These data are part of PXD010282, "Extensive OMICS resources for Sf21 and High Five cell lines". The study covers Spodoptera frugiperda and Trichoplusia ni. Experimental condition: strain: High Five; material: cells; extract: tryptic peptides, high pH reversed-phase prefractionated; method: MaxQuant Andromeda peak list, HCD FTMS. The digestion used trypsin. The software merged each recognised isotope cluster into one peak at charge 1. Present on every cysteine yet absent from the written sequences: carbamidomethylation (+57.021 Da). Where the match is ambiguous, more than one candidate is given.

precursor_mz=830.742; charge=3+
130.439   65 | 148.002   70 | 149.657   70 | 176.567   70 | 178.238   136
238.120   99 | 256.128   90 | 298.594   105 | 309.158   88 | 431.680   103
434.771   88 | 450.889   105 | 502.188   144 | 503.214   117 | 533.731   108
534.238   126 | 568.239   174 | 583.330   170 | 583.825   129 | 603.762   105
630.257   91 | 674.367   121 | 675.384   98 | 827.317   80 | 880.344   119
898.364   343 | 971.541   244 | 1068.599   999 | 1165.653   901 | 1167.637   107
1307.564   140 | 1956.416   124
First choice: RDDDHASTPASATPPPSIN[Deamidated]ALVEK
Match probability: 0.75
Measured neutral mass: 2489.204 Da
Assignments: 674.367: y6, 971.541: y9, 1068.599: y10, 1165.653: y11, 583.330: y11(2+), 502.188: b4, 898.364: b8, 533.731: b10(2+), 880.344: b8-18, 568.239: b11-18(2+), 603.762: b12-18(2+), 1307.564: b13-18, 238.120: internal PAS-18, 256.128: internal PAS